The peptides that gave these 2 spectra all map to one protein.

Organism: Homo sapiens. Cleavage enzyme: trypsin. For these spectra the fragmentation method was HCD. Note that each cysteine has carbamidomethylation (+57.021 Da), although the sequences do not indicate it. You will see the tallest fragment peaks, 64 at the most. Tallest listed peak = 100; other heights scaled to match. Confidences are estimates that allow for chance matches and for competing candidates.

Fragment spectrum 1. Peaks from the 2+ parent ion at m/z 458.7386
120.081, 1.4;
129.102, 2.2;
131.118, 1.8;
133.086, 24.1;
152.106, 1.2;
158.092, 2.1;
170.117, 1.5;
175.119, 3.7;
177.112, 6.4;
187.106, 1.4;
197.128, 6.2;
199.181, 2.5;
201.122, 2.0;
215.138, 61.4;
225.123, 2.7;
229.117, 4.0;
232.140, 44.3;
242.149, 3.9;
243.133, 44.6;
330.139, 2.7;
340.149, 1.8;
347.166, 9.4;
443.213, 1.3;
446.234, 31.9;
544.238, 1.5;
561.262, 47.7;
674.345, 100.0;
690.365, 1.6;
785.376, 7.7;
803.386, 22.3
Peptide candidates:
* LQ[+0.9840]IDVDGR 99%
Matched peaks: 175.12 = y1; 232.14 = y2; 347.17 = y3; 446.23 = y4; 561.26 = y5; 674.35 = y6; 803.39 = y7; 243.13 = b2; 158.09 = y1-NH3; 330.14 = y3-NH3; 544.24 = y5-NH3; 785.38 = y7-H2O; 225.12 = b2-H2O; 215.14 = a2; 201.12 = int ID-CO; 229.12 = int ID; 443.21 = int IDVD

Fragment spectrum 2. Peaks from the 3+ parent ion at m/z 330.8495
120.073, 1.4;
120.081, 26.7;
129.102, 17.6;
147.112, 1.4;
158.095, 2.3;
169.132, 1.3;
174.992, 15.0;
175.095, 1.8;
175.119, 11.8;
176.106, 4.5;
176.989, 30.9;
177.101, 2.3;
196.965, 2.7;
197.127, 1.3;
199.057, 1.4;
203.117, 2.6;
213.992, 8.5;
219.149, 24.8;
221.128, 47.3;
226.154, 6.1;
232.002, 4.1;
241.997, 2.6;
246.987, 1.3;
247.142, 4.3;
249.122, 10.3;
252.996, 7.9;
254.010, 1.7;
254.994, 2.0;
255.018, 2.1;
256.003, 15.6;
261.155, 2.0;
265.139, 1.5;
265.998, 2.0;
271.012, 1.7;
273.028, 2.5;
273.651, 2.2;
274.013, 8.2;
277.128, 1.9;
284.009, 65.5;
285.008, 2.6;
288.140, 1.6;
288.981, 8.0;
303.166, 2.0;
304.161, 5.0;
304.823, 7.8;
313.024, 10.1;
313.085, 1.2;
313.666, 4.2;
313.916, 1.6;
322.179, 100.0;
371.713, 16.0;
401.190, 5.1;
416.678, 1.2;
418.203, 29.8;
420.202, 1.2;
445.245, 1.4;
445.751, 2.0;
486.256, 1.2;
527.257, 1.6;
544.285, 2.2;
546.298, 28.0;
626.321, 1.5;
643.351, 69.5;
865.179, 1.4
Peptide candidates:
* TFVPKNER 99%
Matched peaks: 175.12 = y1; 304.16 = y2; 418.20 = y3; 546.30 = y4; 273.65 = y4++; 643.35 = y5; 322.18 = y5++; 371.71 = y6++; 249.12 = b2; 445.25 = b4; 265.14 = y4-NH3++; 626.32 = y5-NH3; 313.67 = y5-NH3++; 221.13 = a2; 169.13 = int VP-CO; 197.13 = int VP; 219.15 = int FV-CO; 226.15 = int PK; 247.14 = int FV; 120.08 = imm(F)

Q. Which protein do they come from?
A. RNA cytosine C(5)-methyltransferase NSUN2 (NSUN2, Q08J23).

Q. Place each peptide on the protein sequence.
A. LQIDVDGR (249-256), TFVPKNER (688-695).

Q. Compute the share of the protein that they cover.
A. Coverage = 16/767 residues = 2%.